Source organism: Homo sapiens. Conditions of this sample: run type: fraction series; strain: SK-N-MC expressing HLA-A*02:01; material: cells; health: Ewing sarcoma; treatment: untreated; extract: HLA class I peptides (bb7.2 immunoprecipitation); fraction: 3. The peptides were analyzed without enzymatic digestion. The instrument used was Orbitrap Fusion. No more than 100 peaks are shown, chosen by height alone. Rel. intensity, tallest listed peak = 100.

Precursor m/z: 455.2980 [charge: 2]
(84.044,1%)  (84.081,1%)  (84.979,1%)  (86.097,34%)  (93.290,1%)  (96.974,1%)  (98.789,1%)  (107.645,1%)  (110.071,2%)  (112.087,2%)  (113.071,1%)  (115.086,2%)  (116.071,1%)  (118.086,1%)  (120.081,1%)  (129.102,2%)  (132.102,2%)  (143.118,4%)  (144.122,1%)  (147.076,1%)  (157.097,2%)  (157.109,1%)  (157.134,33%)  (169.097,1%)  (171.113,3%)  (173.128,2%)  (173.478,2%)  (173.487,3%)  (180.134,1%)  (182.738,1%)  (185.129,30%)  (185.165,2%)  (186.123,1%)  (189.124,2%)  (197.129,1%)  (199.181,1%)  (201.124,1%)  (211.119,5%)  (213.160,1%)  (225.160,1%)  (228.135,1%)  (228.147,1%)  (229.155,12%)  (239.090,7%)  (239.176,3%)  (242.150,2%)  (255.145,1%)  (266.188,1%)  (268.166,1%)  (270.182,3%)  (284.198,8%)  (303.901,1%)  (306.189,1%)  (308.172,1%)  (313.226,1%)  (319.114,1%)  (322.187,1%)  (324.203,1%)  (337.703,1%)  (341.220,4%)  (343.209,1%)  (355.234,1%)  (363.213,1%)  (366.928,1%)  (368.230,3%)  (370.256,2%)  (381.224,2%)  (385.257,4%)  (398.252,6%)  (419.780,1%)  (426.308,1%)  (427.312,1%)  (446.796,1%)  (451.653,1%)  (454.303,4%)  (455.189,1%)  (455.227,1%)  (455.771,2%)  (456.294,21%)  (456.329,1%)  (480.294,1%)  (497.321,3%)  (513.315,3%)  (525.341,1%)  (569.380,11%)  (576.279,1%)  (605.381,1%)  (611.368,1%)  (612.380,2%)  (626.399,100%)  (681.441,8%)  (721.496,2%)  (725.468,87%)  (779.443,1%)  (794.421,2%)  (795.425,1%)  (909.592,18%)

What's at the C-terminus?
L/I, leucine or isoleucine.

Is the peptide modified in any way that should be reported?
The answer is no.

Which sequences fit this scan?
1. ALVGLARPL | confident

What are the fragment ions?
ion	m/z
y(1)	132.102
y(2)	229.155
y(3)	385.257
y(5)	569.380
y(6)	626.399
y(7)	725.468
y(8)^2+	419.780
b(2)	185.129
b(3)	284.198
b(4)	341.220
b(6)	525.341
b(7)	681.441
y(3)-17	368.230
b(3)-18	266.188
a(2)	157.134
a(4)	313.226
parent	909.592
int VG-28	129.102
int GL-28	143.118
int VG	157.097
int GL	171.113
int LV-28	185.165
int LV	213.160
int AR	228.147
int GLA	242.150
int LVG	270.182
int GLAR	398.252
imm(L/I)	86.097
imm(R-17)	112.087
int GL-28 13C	144.122

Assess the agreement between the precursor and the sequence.
The theoretical m/z is 455.2976, which gives an error of +0.8 ppm.

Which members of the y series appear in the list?
y1, y2, y3, y5, y6, y7 and y8.